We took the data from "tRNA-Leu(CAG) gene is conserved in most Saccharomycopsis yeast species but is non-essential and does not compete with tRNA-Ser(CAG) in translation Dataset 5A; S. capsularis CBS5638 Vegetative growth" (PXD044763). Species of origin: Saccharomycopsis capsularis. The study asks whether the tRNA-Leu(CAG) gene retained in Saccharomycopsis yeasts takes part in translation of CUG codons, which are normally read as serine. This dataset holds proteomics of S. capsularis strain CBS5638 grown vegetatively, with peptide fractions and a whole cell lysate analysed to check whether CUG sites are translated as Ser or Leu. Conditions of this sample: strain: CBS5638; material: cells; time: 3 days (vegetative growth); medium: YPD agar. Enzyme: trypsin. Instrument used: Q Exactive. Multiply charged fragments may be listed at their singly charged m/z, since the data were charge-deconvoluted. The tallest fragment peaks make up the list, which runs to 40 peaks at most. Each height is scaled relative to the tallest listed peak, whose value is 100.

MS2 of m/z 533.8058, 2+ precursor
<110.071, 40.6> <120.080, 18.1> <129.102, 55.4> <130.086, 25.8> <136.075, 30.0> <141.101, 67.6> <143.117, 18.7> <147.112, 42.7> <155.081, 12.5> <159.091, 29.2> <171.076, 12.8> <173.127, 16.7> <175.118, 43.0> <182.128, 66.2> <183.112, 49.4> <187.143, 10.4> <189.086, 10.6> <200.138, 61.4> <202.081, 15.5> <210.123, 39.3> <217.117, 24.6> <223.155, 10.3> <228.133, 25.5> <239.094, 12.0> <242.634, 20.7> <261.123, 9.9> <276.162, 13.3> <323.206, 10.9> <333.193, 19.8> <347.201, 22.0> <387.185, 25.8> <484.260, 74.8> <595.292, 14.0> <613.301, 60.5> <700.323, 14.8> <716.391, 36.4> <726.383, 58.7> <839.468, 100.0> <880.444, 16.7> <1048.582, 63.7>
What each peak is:
110.071 → H immonium
175.118 → y1+
200.138 → a2+
210.123 → b2-H2O+
228.133 → b2+
242.634 → y4++
276.162 → y2+
323.206 → b3-H2O+
347.201 → y3+
484.260 → y4+
595.292 → y5-H2O+
613.301 → y5+
726.383 → y6+
839.468 → y7+
Candidates, best first:
  QVLLEHATR [99%]
Molecular formula: C46H79N15O14; Monoisotopic mass: 1065.5931 Da; Explained intensity: 45%; From protein: Hsp70 family ATPase (DASC09_037840, A0AAV5QNY1); Protein positions: 565-573; Residues the ladder does not order: Q1-V2